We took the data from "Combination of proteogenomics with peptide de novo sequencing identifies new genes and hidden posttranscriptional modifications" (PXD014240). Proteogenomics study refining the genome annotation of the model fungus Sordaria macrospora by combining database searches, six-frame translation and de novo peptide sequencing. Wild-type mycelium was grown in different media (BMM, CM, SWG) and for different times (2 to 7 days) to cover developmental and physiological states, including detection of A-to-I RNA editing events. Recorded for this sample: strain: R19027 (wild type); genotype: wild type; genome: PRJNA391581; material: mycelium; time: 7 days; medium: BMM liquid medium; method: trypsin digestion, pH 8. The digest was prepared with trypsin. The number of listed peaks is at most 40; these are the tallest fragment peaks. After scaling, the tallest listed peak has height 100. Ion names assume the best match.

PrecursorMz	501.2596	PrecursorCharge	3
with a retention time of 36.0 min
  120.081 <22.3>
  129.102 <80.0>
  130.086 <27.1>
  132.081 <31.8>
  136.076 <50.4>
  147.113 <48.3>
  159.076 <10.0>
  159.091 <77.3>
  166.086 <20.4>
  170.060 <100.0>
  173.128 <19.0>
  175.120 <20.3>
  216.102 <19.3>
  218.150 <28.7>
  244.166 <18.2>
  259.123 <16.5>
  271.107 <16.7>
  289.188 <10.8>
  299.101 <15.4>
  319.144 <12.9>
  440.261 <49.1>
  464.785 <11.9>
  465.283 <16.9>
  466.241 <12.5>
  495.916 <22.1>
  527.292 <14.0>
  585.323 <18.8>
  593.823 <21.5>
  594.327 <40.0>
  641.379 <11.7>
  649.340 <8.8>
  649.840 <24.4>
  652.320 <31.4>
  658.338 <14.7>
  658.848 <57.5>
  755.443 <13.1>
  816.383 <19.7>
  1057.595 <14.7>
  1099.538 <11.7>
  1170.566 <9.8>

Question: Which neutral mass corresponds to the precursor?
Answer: Subtract 1.00728 from the m/z and multiply the result by 3: 1500.757 Da.

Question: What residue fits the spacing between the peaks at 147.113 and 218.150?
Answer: The gap amounts to 71.037; the matching residue is alanine (A) at residue mass 71.037.

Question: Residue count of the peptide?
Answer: 12 residues.

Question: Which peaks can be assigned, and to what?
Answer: y1 +K (147.113); y2 +A (218.150); y3 +A (289.188); y8 2+ (464.785); y9 +E (1057.595); y10 2+ +E (593.823); y11 2+ +E (658.338); y1-H2O (129.102); y1-NH3 (130.086); y11-H2O 2+ (649.340); y11-NH3 2+ (649.840); internal LREQ (527.292); imm. W (159.091)

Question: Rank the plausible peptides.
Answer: WEEELREQIAAK
Confidence in the match: very strong, 99%

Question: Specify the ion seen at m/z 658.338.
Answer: Peak at m/z 658.338, assigned y11 2+: the last 11 residues (EEELREQIAAK), charge 2+.

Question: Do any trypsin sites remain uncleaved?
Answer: The count is 1, after R6.

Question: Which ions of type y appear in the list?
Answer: y1, y2, y3, y8, y9, y10 and y11.